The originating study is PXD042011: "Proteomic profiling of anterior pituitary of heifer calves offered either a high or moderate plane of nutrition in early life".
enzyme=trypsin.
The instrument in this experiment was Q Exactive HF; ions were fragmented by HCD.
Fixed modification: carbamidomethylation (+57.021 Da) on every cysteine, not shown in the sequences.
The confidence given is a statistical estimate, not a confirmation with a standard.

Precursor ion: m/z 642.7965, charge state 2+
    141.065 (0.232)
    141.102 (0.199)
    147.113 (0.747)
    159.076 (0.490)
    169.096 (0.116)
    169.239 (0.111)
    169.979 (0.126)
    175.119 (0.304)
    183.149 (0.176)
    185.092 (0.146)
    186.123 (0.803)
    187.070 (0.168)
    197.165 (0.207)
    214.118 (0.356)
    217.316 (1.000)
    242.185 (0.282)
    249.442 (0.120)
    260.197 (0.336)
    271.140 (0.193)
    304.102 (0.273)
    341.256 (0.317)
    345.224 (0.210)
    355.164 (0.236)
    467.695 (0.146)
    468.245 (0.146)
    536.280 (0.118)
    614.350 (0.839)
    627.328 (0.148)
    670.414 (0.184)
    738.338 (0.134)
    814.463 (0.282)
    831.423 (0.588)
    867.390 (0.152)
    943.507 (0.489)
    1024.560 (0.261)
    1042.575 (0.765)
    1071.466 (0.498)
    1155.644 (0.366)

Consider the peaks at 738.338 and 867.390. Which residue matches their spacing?
The distance between the peaks is 129.052, which fits the residue mass of glutamate (E), 129.043.

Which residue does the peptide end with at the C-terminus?
Lysine, symbol K.

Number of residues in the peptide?
Number of residues: 13.

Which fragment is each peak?
y1 (147.113), y6 (536.280), y8 (738.338), y9 (867.390), y11 (1071.466), b2 (214.118), b3 (271.140), a2 (186.123)

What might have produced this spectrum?
NVGFESDGGGAFK
Estimated confidence: 99%
Alternatives: none in contention

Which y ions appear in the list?
y1, y6, y8, y9 and y11.

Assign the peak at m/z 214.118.
At m/z 214.118: b2, corresponding to the first 2 residues (NV), charge 1+.

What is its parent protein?
Nuclear pore complex protein Nup50 (NUP50, A0AAA9TU20), residues 154 to 166.

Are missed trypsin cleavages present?
There are none.